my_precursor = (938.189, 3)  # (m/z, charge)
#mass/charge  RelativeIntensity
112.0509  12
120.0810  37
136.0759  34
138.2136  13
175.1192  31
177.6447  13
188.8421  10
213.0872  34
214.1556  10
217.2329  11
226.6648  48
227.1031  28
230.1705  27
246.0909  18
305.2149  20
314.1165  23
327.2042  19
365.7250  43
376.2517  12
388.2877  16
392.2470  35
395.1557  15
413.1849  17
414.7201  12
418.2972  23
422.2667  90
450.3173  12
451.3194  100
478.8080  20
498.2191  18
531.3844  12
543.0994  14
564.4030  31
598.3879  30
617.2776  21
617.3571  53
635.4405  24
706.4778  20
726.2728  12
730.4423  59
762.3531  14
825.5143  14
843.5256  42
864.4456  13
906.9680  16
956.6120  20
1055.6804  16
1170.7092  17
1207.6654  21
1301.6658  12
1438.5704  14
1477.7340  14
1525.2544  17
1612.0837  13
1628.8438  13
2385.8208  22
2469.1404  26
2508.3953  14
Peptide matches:
- [TMTpro]-SPQLILVNMASFPECTAAAIK[TMTpro] (99%)
Molecular formula: C114[13C]14H212N26[15N]4O35S2
Monoisotopic mass: 2811.5524 Da
Share of listed intensity explained: 37%
Neutral mass: 2811.545 Da
Order taken from the database: P2-Q3, N8-F12, P13-A17
Ion assignments: 120.0810 = imm. F, 305.2149 = cleaved tag, 327.2042 = int(LVN), 392.2470 = b1, 451.3194 = y1, 564.4030 = y2, 617.3571 = b3, 635.4405 = y3, 706.4778 = y4, 730.4423 = b4, 825.5143 = b5-H2O, 843.5256 = b5, 956.6120 = b6, 1055.6804 = b7, 1207.6654 = y9

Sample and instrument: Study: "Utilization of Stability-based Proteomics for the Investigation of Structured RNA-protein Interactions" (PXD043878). Organism of origin: Homo sapiens. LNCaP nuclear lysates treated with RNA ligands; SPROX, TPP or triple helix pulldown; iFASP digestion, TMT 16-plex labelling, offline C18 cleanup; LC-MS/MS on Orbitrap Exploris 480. The sample: strain: LNCaP; material: nuclear lysate. Enzymatic digestion was performed using trypsin. Instrument: Orbitrap Exploris 480, HCD.